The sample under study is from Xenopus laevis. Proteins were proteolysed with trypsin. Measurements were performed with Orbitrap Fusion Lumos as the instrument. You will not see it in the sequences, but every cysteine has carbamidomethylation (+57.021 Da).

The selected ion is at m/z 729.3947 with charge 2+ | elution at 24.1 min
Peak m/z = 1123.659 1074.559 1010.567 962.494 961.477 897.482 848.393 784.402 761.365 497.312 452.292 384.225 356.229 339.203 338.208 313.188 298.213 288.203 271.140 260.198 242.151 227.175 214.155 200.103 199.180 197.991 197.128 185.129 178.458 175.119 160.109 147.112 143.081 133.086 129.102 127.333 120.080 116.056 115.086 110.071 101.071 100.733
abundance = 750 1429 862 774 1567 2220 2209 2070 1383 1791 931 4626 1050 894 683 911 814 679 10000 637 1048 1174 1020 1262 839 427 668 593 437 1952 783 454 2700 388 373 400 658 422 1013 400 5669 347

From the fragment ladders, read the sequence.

At charge 2+, a precursor m/z of 729.3947 gives a neutral mass of 1456.775 Da.

y ions in order from the C-terminus, measured from water plus a proton (19.018):
y1 175.119: +156.101 = R
y2 288.203: +113.084 = L/I
y? 761.365: +473.162 = residues left unassigned
y? 848.393: +87.028 = S
y? 961.477: +113.084 = L/I
y? 1074.559: +113.082 = L/I
From the final y ion to the whole peptide (MH+): 383.22 = residues left unassigned

In the b series, reading runs from the N-terminus and begins at a proton (1.007):
b2 143.081: +142.074 = tentatively A + A
b3 271.140: +128.059 = Q
b4 384.225: +113.085 = L/I
b5 497.312: +113.087 = L/I

Combined: (142.074 Da)QLLLS(473.162 Da)LR. These steps give only the mass of each gap. L stands for leucine or isoleucine, which have the same mass.

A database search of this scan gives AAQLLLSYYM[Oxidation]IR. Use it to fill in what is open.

142.074 Da is AA, whose residues add up to 142.074.
473.162 Da is YYM[Oxidation], whose residues add up to 473.162.
Its calculated mass is 1456.775 Da, and the precursor gives 1456.775.

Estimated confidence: 0.99
Assigned peaks:
- b3, 271.140
- imm Q, 101.071
- b4, 384.225
- b2, 143.081
- y7-CH4SO, 897.482
- y6, 848.393
- y6-CH4SO, 784.402
- y1, 175.119
- b5, 497.312
- y7, 961.477
- y8, 1074.559
- y5, 761.365
- AQ internal, 200.103
- LL internal, 227.175
- a4, 356.229
- QL internal, 242.151
- QL-CO internal, 214.155
- a2, 115.086
- AQL internal, 313.188
- y8-CH4SO, 1010.567
- LL-CO internal, 199.180
- y2, 288.203